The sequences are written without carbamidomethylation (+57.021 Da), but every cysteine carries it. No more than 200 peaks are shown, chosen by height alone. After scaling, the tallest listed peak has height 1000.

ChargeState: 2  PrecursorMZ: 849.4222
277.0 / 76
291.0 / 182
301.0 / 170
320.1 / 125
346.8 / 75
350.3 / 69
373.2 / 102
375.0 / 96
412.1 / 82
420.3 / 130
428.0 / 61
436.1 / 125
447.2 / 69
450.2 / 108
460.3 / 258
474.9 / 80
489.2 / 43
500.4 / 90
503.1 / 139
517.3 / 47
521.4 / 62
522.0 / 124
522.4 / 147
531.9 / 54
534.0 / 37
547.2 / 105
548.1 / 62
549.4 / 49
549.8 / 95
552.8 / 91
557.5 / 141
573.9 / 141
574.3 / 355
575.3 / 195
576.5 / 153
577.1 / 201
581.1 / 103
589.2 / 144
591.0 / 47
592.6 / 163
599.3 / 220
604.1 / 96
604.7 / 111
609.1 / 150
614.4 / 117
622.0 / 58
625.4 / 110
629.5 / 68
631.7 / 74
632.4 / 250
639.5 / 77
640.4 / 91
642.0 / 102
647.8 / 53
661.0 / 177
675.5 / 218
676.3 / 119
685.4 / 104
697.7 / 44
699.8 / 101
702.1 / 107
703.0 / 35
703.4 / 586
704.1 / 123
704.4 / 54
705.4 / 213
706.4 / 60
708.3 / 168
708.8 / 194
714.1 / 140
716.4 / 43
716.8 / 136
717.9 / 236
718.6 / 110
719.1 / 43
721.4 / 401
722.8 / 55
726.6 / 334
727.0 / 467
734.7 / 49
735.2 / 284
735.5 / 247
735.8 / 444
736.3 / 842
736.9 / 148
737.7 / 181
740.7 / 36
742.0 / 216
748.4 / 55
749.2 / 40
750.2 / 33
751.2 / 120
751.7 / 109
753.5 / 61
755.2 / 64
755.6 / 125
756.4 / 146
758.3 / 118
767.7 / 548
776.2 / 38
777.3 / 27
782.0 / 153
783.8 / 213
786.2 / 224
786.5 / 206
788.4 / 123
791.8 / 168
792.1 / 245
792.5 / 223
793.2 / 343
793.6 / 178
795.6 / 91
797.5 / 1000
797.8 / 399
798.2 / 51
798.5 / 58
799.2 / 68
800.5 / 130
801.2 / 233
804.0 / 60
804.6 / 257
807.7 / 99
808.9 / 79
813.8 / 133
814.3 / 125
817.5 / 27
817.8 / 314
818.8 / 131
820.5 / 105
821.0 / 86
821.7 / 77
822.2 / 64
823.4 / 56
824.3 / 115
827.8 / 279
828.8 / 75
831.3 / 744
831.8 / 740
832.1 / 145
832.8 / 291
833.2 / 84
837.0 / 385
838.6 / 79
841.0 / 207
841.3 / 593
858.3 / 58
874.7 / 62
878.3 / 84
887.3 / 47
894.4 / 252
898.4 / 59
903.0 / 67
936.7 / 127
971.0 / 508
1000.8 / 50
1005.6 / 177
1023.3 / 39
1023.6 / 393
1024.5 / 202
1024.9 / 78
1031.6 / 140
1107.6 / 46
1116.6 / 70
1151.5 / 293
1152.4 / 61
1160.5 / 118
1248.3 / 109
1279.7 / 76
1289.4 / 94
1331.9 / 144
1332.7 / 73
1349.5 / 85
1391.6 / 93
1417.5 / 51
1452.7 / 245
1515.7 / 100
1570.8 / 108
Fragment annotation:
m/z 450.2: y4
m/z 521.4: y5 +A
m/z 894.4: y10
m/z 1023.6: y11 +E
m/z 1151.5: y12 +K
m/z 1279.7: y13 +Q
m/z 640.4: y13^2
m/z 726.6: y15^2 +GD
m/z 547.2: b5
m/z 675.5: b6 +K
m/z 1349.5: b14
m/z 786.2: b7-H2O
m/z 1160.5: b12-NH3
m/z 841.3: prec-NH3^2
m/z 676.3: b6 M+1
m/z 1024.5: y11 M+1
m/z 1152.4: y12 M+1
Candidate: VFGDQKEGSSAAATTTK - 99%
Modified residues: none; Elemental formula: C71H116N20O28; Mass error: +1.8 ppm; Intensity explained: 12%; Stretches of unproven order: V1-F2, G3-D4, G8-A12, T15-K17

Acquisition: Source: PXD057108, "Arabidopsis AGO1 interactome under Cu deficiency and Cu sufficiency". Origin (species): Arabidopsis thaliana. Conditions of this sample: strain: Col-0; material: seedlings; time: 12 days growth; extract: Strep-Tactin affinity purification of TST-AGO1 complexes. The digesting enzyme was trypsin. The instrument in this experiment was Orbitrap Fusion; ions were fragmented by CID. Fragment tolerance: 0.5 m/z.